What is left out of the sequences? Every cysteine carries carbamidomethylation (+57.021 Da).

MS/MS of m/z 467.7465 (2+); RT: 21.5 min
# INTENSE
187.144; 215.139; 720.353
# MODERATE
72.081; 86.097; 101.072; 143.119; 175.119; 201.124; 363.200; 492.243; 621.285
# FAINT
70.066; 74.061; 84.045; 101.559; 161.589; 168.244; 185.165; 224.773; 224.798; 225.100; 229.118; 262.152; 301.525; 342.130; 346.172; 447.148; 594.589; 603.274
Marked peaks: 72.081 = imm V; 74.061 = a(1); 84.045 = imm E-18; 86.097 = imm L/I; 175.119 = y(1); 187.144 = a(2); 201.124 = internal VE-28; 215.139 = b(2); 229.118 = internal VE; 262.152 = y(2); 346.172 = y(3)-17; 363.200 = y(3); 492.243 = y(4); 603.274 = y(5)-18; 621.285 = y(5); 720.353 = y(6)
Assignment: TLVEETSR
Est. probability: 99%
Chemical formula: C38H67N11O16; Precursor error: +1.8 ppm; Matched intensity: 87%; Bonds covered: 6 of 7; Source protein: Cobaltochelatase subunit CobN (cobN, A0ABY6I545); Protein positions: 1089-1096; Order taken from the database: T1-L2

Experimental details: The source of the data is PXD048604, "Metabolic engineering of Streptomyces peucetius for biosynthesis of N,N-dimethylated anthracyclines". Sampled organism(s): Streptomyces peucetius subsp. caesius. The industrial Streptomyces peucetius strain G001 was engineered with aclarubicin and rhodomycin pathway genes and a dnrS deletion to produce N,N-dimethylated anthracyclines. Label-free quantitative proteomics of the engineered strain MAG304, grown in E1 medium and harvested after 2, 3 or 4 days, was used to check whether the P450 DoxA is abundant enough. Digested with trypsin. Fragmentation by HCD; spectra measured on Q Exactive HF.